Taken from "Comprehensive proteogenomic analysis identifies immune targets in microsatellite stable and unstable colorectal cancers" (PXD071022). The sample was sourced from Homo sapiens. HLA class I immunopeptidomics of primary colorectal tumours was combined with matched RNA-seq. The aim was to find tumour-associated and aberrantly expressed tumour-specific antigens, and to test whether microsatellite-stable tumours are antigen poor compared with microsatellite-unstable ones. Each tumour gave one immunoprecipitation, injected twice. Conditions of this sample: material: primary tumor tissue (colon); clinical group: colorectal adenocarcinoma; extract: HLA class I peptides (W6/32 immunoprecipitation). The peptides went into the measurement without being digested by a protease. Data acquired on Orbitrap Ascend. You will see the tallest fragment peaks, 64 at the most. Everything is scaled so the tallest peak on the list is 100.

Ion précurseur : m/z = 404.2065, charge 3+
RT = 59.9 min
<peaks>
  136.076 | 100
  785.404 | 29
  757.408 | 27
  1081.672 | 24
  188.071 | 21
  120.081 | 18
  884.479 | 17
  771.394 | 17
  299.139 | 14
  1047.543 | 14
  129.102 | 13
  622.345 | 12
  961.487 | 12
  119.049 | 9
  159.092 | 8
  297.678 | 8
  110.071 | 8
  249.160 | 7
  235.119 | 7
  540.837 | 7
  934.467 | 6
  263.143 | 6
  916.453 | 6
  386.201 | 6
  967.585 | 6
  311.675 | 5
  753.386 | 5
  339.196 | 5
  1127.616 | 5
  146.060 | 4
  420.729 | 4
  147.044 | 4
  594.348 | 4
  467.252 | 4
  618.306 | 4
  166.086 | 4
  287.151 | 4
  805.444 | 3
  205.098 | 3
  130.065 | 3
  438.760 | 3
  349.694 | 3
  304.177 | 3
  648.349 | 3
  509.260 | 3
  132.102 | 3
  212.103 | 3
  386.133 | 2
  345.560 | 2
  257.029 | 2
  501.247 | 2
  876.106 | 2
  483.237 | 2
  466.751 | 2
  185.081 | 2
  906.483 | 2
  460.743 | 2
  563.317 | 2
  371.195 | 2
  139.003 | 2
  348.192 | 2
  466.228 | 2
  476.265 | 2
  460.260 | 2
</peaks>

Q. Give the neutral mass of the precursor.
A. Taking the proton mass 1.00728 off the m/z and then multiplying by 3 gives 1209.598 Da.

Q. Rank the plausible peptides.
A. YYLNRTHML
Estimated confidence: confident, 99%

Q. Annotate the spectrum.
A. [(110.071, "immonium H"), (132.102, "y1"), (136.076, "immonium Y"), (263.143, "y2"), (299.139, "a2"), (386.201, "y6^2+"), (466.228, "b7-NH3^2+"), (483.237, "y4-H2O"), (501.247, "y4"), (509.260, "NRTH internal"), (753.386, "y6-H2O"), (771.394, "y6"), (884.479, "y7"), (1047.543, "y8")]

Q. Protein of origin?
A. Phenylalanine--tRNA ligase, mitochondrial (FARS2, O95363), residues 144 to 152.

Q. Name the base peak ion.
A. The peak at m/z 136.076 is immonium Y: the immonium ion of tyrosine.

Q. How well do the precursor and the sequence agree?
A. Calculation gives m/z 404.2061, hence an error of +1.0 ppm.